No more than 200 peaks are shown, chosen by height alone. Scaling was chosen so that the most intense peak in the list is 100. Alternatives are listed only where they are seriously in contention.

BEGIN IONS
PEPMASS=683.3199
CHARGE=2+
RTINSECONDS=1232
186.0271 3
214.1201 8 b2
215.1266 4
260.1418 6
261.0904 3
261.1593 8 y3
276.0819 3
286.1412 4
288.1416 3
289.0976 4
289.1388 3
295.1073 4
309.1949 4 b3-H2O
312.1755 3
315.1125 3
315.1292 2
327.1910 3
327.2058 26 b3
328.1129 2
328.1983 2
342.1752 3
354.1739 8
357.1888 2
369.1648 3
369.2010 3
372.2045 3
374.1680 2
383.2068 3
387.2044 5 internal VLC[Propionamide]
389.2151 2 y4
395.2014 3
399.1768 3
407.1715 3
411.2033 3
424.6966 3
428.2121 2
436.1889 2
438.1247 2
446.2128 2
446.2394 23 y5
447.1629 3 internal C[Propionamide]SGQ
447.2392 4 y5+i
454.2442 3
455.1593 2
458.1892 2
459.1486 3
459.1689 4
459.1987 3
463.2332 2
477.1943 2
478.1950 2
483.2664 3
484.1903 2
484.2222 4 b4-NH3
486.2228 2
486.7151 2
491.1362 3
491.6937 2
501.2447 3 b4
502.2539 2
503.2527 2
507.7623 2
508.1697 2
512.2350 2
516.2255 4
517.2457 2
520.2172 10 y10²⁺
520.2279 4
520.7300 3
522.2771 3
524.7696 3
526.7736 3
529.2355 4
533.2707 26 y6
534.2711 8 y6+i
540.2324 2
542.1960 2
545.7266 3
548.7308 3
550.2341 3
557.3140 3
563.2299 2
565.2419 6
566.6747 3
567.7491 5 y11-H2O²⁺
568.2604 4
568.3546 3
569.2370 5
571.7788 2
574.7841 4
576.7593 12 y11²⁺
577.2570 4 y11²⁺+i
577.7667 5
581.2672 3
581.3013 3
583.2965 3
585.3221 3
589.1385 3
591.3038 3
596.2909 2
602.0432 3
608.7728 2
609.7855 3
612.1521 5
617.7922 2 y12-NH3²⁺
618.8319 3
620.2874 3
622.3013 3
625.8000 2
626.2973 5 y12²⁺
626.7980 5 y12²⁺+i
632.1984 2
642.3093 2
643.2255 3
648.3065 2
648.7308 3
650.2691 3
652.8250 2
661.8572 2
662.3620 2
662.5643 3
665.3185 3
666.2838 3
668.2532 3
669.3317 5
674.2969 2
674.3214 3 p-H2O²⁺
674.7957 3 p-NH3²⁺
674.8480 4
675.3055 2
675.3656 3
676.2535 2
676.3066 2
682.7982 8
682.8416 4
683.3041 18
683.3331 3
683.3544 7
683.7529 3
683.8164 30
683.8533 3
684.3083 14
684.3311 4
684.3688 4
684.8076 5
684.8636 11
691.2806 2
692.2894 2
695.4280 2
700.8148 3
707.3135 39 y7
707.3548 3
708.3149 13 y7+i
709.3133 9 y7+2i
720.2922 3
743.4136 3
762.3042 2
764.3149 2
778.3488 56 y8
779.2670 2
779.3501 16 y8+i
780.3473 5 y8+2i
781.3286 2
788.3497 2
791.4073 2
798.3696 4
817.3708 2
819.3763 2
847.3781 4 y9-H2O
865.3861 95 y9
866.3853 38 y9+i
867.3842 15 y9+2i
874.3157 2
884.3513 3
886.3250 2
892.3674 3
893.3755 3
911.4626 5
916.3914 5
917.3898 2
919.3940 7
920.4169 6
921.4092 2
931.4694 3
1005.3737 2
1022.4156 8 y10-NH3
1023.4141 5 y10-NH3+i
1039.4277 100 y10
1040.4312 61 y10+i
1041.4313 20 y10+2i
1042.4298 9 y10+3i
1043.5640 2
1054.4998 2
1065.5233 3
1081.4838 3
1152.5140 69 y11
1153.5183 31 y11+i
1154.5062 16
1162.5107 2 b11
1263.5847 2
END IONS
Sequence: NVLC[Propionamide]SAC[Propionamide]SGQGGK
Confidence in the match: secure, 99%
Elemental formula: C53H92N18O20S2 | Theoretical neutral mass: 1364.6177 Da | Bond coverage: 11 of 12 | Protein: DnaJ homolog subfamily A member 2 (DNAJA2, O60884) | Location: 140-152 | Neutral mass: 1364.625 Da | Order not shown by the fragments: G12-K13

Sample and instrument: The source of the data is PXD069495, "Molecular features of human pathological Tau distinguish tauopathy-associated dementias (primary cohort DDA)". Sample: Homo sapiens. Recorded for this sample: material: cerebral cortex; clinical group: Alzheimer disease; extract: sarkosyl-insoluble fraction. Protein digestion was performed with trypsin. These spectra were measured on timsTOF Pro.